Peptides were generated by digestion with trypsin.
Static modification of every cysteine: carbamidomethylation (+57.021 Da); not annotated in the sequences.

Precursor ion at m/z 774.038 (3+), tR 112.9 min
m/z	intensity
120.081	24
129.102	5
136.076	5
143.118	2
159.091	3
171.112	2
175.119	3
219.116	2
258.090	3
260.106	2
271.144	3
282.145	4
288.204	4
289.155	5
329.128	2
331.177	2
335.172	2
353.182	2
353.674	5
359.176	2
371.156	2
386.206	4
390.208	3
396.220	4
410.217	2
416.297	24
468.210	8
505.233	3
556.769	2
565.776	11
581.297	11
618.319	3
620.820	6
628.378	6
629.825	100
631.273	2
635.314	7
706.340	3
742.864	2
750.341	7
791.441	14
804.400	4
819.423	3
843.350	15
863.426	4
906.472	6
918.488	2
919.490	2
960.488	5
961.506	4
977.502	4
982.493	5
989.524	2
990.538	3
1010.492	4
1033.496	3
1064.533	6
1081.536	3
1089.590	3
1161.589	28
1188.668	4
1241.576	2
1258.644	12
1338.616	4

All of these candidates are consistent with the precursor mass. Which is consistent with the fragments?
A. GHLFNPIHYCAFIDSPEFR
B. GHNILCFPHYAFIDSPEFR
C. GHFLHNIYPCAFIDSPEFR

The answer is C. Per candidate, the matched b and y ions number 8 for A, 6 for B and 12 for C.

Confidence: 99%
Annotated peaks: 175.119 [y1], 635.314 [y5], 750.341 [y6], 863.426 [y7], 1010.492 [y8], 1081.536 [y9], 1338.616 [y11], 706.340 [b6], 353.674 [b6²⁺], 819.423 [b7], 410.217 [b7²⁺], 982.493 [b8], 219.116 [b4-H2O²⁺], 120.081 [F immonium], 136.076 [Y immonium]
Likely co-fragmented peptide: AMGVVVATGVNTEIGK/2 at m/z 773.42, with 260.106 [b3], 359.176 [b4], 918.488 [y9], 989.524 [y10]